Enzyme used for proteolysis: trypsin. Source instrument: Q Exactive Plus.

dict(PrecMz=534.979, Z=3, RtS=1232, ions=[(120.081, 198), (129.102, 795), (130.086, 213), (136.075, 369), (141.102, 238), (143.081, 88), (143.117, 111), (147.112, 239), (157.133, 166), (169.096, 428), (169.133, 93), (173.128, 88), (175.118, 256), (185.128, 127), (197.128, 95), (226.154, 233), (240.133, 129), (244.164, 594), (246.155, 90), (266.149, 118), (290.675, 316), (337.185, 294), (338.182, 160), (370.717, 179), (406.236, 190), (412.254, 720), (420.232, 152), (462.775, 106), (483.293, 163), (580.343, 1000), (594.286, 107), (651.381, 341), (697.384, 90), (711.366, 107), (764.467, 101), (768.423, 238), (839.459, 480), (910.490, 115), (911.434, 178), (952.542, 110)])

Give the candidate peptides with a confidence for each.
1) KPKEDVAALAPAPAPK (99%)

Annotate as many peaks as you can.
580.343 y_6 | 129.102 y_1-18 | 412.254 y_4 | 244.164 y_2 | 839.459 b_8 | 169.096 int AP | 651.381 y_7 | 290.675 y_6^2 | 337.185 int APAP | 147.112 y_1 | 141.102 int AP-28 | 768.423 b_7 | 226.154 b_2 | 130.086 y_1-17 | 157.133 int AL-28 | 483.293 b_4 | 420.232 b_8^2 | 240.133 int APA | 185.128 int AL | 266.149 int PAP | 952.542 b_9 | 764.467 y_8 | 697.384 b_6 | 143.081 int AA